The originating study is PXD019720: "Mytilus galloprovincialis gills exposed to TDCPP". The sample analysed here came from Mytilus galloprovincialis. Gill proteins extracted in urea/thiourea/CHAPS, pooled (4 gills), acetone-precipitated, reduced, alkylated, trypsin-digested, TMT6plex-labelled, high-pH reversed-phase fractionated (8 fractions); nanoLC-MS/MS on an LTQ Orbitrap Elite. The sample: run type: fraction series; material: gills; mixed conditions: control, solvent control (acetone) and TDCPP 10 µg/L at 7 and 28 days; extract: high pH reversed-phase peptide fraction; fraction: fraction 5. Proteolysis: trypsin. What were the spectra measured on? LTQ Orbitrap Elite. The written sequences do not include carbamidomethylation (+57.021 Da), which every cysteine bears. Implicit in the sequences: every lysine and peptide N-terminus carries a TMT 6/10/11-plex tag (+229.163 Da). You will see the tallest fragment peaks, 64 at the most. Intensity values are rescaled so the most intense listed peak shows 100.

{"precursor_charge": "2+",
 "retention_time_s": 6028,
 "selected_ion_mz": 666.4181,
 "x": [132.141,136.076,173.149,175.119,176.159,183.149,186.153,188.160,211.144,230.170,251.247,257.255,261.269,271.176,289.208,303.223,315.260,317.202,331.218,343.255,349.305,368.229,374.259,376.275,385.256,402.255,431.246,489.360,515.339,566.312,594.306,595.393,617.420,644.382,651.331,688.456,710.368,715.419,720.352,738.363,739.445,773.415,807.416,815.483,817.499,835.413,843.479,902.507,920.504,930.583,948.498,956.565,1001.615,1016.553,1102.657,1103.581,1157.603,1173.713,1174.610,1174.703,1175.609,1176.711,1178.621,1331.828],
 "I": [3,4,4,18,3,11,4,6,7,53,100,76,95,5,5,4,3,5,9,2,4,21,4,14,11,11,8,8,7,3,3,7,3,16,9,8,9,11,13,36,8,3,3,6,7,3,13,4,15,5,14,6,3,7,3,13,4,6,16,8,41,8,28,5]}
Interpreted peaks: y1 (376.275); y2 (489.360); y3 (617.420); y4 (688.456); y5 (817.499); y6 (930.583); y7 (1001.615); b1 (331.218); b2 (402.255); b3 (515.339); b4 (644.382); b5 (715.419); b6 (843.479); b7 (956.565); a1 (303.223); a2 (374.259); a6 (815.483); p (1331.828); tag ion (230.170)
What it could be:
  TALEAQLK (99%)
Calculated mass: 1330.8226 Da
Precursor error: -0.7 ppm
Intensity explained: 23%
Bonds covered: 7 of 7
Probably mixed in: SNYGSPIPLR (2+, m/z 666.88): y1 (175.119); y3 (385.256); b2 (431.246); b3 (594.306); y5 (595.393); b4 (651.331); b5 (738.363); y7 (739.445); b6 (835.413); y8 (902.507); b7 (948.498); y9 (1016.553)